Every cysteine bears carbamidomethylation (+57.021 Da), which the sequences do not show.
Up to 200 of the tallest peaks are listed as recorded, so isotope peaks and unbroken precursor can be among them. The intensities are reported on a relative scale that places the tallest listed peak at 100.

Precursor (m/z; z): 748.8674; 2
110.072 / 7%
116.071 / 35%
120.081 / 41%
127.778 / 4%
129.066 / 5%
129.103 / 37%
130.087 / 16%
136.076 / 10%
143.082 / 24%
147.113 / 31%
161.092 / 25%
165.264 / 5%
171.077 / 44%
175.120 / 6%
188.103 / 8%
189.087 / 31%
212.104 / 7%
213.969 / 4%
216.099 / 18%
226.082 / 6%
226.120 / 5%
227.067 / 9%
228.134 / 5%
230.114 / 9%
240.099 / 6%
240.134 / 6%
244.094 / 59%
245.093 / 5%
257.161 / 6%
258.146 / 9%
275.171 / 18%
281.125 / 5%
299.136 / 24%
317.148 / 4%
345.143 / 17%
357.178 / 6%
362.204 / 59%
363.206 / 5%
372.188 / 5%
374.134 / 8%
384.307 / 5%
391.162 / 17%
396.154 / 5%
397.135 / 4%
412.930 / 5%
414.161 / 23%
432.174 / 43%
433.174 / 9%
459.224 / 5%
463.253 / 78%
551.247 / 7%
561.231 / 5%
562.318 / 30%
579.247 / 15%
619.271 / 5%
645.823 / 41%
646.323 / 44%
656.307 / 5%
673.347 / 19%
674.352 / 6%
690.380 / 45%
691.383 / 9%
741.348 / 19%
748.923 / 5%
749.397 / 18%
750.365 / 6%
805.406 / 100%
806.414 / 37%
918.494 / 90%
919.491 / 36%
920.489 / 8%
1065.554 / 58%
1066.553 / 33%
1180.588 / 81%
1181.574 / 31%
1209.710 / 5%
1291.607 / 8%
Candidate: STQDFLDQVTSQK
How sure: 99%
Lower-ranked matches: none close
Mods: none
Calculated mass: 1495.7155 Da
Precursor error: +3.2 ppm
Intensity explained: 83%
Bonds covered: 11 of 12
From protein: Zinc finger protein 148 (ZNF148, Q9UQR1)
Organism: Homo sapiens
Measured neutral mass: 1495.720 Da
Assignments: 120.081 = F immonium, 129.103 = y1-H2O, 130.087 = y1-NH3, 147.113 = y1, 161.092 = a2, 171.077 = b2-H2O, 188.103 = int(SQ-CO), 189.087 = b2, 212.104 = int(TQ-H2O), 216.099 = int(SQ), 228.134 = int(QV), 230.114 = int(TQ), 244.094 = int(QD), 257.161 = y2-H2O, 258.146 = y2-NH3, 275.171 = y2, 299.136 = b3-H2O, 317.148 = b3, 345.143 = int(TQD), 357.178 = int(LDQ), 362.204 = y3, 363.206 = y3 M+1, 391.162 = int(QDF), 414.161 = b4-H2O, 432.174 = b4, 433.174 = b4 M+1, 463.253 = y4, 551.247 = a5, 561.231 = b5-H2O, 562.318 = y5, 579.247 = b5, 645.823 = y11-H2O++, 646.323 = y11-H2O++ M+1, 673.347 = y6-NH3, 674.352 = y6-NH3 M+1, 690.380 = y6, 691.383 = y6 M+1, 805.406 = y7, 806.414 = y7 M+1, 918.494 = y8, 919.491 = y8 M+1, 920.489 = y8 M+2, 1065.554 = y9, 1066.553 = y9 M+1, 1180.588 = y10, 1291.607 = y11-NH3

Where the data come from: This one is from Homo sapiens. Sample conditions: treatment: SP1 motif DNA; method: label-free; reduction/alkylation: TCEP and MMTS. Fragment ions were generated by HCD.